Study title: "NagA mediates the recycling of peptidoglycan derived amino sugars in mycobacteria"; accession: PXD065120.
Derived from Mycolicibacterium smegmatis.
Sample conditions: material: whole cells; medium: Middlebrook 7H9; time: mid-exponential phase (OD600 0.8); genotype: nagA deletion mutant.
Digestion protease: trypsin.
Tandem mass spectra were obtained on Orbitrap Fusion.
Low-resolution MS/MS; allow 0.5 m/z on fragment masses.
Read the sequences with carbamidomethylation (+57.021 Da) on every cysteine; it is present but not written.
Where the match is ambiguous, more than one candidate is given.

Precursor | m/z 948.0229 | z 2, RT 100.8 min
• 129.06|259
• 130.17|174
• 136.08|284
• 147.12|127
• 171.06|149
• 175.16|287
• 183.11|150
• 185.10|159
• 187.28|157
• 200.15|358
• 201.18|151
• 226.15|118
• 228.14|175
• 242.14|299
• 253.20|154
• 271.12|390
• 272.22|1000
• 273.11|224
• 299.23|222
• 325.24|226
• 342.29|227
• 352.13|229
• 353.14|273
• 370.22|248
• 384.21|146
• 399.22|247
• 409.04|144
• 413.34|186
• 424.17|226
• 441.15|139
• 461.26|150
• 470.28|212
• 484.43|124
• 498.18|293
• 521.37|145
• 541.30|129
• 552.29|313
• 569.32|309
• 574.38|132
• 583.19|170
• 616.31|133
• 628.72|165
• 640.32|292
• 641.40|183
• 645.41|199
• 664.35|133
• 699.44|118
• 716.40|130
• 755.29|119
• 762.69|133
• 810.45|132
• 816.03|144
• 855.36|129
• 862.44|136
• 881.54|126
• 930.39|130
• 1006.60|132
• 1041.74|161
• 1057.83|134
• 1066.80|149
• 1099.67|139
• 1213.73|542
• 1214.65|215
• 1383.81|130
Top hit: QAAVAAGIPWDVAALSINK
Chance of being right: 0.99
Lower-ranked matches: none
Theoretical neutral mass: 1894.0312 Da | Error: +0.0 ppm | Bonds covered: 12 of 18 | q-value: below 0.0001 | Protein match: Probable acetyl-CoA acetyltransferase (MSMEG_4920, A0R1Y7) | Position in protein: 64-82 | Protein's organism: Mycolicibacterium smegmatis | Precursor neutral mass: 1894.031 Da | Residues whose order the peaks leave open: Q1-A2, P9-V12, S16-N18
Matched peaks:
• 129.06|259 [y(1)-18]
• 130.17|174 [?]
• 136.08|284 [?]
• 147.12|127 [y(1)]
• 171.06|149 [?]
• 175.16|287 [?]
• 183.11|150 [b(2)-17]
• 185.10|159 [?]
• 187.28|157 [?]
• 200.15|358 [b(2)]
• 201.18|151 [?]
• 226.15|118 [?]
• 228.14|175 [?]
• 242.14|299 [?]
• 253.20|154 [b(3)-18]
• 271.12|390 [b(3)]
• 272.22|1000 [?]
• 273.11|224 [?]
• 299.23|222 [?]
• 325.24|226 [?]
• 342.29|227 [a(4)]
• 352.13|229 [b(4)-18]
• 353.14|273 [b(4)-17]
• 370.22|248 [b(4)]
• 384.21|146 [?]
• 399.22|247 [?]
• 409.04|144 [?]
• 413.34|186 [a(5)]
• 424.17|226 [b(5)-17]
• 441.15|139 [b(5)]
• 461.26|150 [y(4)]
• 470.28|212 [?]
• 484.43|124 [?]
• 498.18|293 [?]
• 521.37|145 [?]
• 541.30|129 [a(7)]
• 552.29|313 [b(7)-17]
• 569.32|309 [b(7)]
• 574.38|132 [y(5)]
• 583.19|170 [?]
• 616.31|133 [?]
• 628.72|165 [?]
• 640.32|292 [?]
• 641.40|183 [?]
• 645.41|199 [y(6)]
• 664.35|133 [b(8)-18]
• 699.44|118 [y(7)-17]
• 716.40|130 [y(7)]
• 755.29|119 [?]
• 762.69|133 [?]
• 810.45|132 [?]
• 816.03|144 [?]
• 855.36|129 [?]
• 862.44|136 [?]
• 881.54|126 [?]
• 930.39|130 [?]
• 1006.60|132 [?]
• 1041.74|161 [?]
• 1057.83|134 [?]
• 1066.80|149 [?]
• 1099.67|139 [?]
• 1213.73|542 [y(11)]
• 1214.65|215 [y(11) 13C]
• 1383.81|130 [y(13)]